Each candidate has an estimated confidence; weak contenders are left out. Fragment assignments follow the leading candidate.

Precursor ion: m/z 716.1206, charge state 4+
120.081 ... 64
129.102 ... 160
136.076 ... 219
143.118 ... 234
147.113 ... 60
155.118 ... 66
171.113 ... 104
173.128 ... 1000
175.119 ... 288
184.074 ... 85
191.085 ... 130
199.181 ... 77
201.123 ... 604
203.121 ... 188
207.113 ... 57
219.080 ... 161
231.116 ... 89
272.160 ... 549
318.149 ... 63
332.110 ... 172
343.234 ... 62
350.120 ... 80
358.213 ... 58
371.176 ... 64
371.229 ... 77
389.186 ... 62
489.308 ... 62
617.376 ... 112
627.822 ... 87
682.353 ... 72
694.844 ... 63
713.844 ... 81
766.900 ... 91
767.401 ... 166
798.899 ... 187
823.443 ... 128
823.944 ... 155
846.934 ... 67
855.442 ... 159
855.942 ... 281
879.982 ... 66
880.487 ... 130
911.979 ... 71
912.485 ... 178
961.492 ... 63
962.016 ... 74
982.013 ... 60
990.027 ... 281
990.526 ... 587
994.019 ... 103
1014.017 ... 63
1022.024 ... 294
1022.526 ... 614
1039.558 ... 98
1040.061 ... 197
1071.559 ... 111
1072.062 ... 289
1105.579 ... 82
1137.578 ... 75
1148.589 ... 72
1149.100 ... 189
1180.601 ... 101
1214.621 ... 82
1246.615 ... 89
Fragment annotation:
Y immonium	136.076
int(AV-CO)	143.118
int(AV)	171.113
a(2)	173.128
y(1)	175.119
int(MS-CO)	191.085
b(2)	201.123
int(VM-CO)	203.121
int(MS)	219.080
int(VM)	231.116
b(3)	272.160
int(VMS)	318.149
int(MSM-H2O)	332.110
a(4)	343.234
int(MSM)	350.120
b(4)	371.229
int(AVMS)	389.186
y(10)(2+)	627.822
y(12)(2+)	713.844
y(14)-CH4SO(2+)	766.900
y(14)-CH4SO(2+) iso1	767.401
y(14)(2+)	798.899
y(15)-CH4SO(2+)	823.443
y(15)-CH4SO(2+) iso1	823.944
y(15)-NH3(2+)	846.934
y(15)(2+)	855.442
y(15)(2+) iso1	855.942
y(16)-CH4SO(2+)	879.982
y(16)-CH4SO(2+) iso1	880.487
y(16)(2+)	911.979
y(18)-CH4SO(2+)	990.027
y(18)-CH4SO(2+) iso1	990.526
y(18)(2+)	1022.024
y(18)(2+) iso1	1022.526
y(19)-CH4SO(2+)	1039.558
y(19)-CH4SO(2+) iso1	1040.061
y(19)(2+)	1071.559
y(21)-CH4SO(2+)	1148.589
y(21)-CH4SO(2+) iso1	1149.100
y(21)(2+)	1180.601
Best candidate: SLAVMSMVGYILGLGDRHPSNLM(+15.99)LDR (secure, 99%)
Mass error: +4.7 ppm; Explained intensity: 79%; Bonds covered: 12 of 25; Protein match: Serine/threonine-protein kinase mTOR (MTOR, P42345); Residues: 2323-2348; Protein's organism: Homo sapiens; Order not fixed by the main ion series: S1-L2, S6-M7, G9-Y10, G13-L14, G15-D16, R17-D25

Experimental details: Species of origin: Homo sapiens. Recorded for this sample: clinical group: histologically normal; time: fetal; material: testis; extract: basic reversed-phase peptide fractionation; method: basic reversed-phase fractionation, LTQ Orbitrap Elite; fraction: 05. The proteins were cleaved with trypsin. Ions fragmented via HCD.